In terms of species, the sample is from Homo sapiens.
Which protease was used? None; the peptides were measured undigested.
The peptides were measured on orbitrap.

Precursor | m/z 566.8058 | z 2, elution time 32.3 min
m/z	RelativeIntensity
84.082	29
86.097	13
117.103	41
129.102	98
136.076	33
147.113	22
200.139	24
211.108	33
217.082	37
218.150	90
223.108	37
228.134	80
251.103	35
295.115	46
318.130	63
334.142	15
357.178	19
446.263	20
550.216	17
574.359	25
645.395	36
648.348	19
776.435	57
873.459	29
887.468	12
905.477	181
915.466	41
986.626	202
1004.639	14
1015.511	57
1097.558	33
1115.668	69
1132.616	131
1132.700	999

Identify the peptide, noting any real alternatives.
VQEMAKLDAK [99%]

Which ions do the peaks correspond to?
  147.113 y1+
  218.150 y2+
  446.263 y4+
  574.359 y5+
  645.395 y6+
  776.435 y7+
  905.477 y8+
  228.134 b2+
  357.178 b3+
  915.466 b8+
  129.102 y1-H2O+
  887.468 y8-H2O+
  211.108 b2-NH3+
  200.139 a2+
  84.082 immonium K-NH3
  86.097 immonium L/I

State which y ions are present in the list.
y1, y2, y4, y5, y6, y7 and y8.

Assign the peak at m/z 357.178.
m/z 357.178 is identified as b3+, representing the first 3 residues (VQE), charge 1+.